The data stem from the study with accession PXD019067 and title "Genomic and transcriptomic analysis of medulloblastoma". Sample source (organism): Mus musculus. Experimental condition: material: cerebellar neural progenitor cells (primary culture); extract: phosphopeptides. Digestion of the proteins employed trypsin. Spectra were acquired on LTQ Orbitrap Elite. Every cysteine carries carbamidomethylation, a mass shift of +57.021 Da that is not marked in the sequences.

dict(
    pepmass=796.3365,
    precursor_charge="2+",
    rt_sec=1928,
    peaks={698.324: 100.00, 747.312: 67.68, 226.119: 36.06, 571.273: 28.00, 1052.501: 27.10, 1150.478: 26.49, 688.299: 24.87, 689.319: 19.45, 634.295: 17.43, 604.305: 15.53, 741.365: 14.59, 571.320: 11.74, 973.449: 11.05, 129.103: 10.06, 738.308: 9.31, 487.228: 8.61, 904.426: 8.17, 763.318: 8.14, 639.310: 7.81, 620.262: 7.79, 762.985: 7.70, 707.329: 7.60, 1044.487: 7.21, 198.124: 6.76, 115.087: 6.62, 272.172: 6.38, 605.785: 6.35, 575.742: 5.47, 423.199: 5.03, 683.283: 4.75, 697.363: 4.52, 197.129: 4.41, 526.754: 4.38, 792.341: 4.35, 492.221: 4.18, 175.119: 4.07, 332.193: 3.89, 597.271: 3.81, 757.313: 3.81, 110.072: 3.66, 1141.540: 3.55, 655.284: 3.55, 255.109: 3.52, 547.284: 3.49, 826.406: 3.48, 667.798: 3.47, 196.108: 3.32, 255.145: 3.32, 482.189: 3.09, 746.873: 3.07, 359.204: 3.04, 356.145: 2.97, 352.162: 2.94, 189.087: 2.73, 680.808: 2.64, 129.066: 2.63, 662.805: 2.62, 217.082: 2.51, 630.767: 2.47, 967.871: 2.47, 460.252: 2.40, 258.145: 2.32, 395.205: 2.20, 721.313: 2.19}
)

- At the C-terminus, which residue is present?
  Lysine, i.e. K.

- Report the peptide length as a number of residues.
  15 residues.

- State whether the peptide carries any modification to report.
  Yes. Modification entry: phosphorylation on S9.

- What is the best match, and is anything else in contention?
  SEPQPEEGS(+79.97)PAAGQK 99%

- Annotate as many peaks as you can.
  y11-H3PO4 (1052.50) | y11 (1150.48) | y13++ (688.30) | y6 (571.32) | y1-H2O (129.10) | y13-H3PO4++ (639.31) | y11++ (575.74) | y8-H3PO4 (697.36) | y11-H3PO4++ (526.75) | y3 (332.19) | y9-H3PO4 (826.41) | int PEE (356.15) | a2 (189.09) | b2 (217.08) | y12-H2O++ (630.77) | y2-NH3 (258.15)

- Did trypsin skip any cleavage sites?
  No, none.

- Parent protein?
  DNA (cytosine-5)-methyltransferase 3A (Dnmt3a, O88508), residues 94 to 108.